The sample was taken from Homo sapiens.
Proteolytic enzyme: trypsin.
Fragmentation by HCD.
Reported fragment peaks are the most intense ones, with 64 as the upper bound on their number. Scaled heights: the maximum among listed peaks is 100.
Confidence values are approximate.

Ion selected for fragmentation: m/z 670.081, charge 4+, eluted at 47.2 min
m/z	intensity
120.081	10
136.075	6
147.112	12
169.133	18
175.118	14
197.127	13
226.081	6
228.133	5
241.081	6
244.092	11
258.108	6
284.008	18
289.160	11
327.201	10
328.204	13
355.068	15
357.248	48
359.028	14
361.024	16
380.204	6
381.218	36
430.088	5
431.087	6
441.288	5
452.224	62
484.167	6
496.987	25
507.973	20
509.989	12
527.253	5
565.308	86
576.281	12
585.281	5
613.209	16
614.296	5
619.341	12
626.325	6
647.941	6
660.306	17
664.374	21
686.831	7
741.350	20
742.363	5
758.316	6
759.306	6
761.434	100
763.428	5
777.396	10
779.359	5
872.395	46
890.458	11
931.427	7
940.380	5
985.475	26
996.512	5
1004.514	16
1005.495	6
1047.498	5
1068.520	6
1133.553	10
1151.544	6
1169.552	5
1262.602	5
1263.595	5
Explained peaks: imm. F (120.081), imm. Y (136.075), internal PV-CO (169.133), y1+ (175.118), internal PV (197.127), internal EN-H2O (226.081), internal VQ (228.133), internal EN (244.092), internal QE (258.108), y2+ (289.160), b3-H2O+ (380.204), y6++ (381.218), y3+ (452.224), y4+ (565.308), b10-H2O++ (585.281), b5+ (626.325), y5+ (664.374), y11-H2O++ (686.831), b6+ (741.350), y6+ (761.434), b7+ (872.395), b8+ (985.475), y8+ (1004.514), b18-H2O++ (1047.498), b9-H2O+ (1068.520), y9+ (1133.553), b10-H2O+ (1169.552), y10+ (1262.602), y10+ iso1 (1263.595)
Plausible peptides:
1) IFHDLDMLTTVQEENEPVIYNR selected as M+1 | 90%
Modifications: none | Calculated monoisotopic mass: 2675.2901 Da | Share of listed intensity explained: 60% | Bond coverage: 13 of 21 | Protein match: Serine beta-lactamase-like protein LACTB, mitochondrial (LACTB, P83111) | Organism: Homo sapiens | Observed mass: 2676.295 Da (M+1 peak) | Order not shown by the fragments: I1-L5, T9-Q12, N15-E16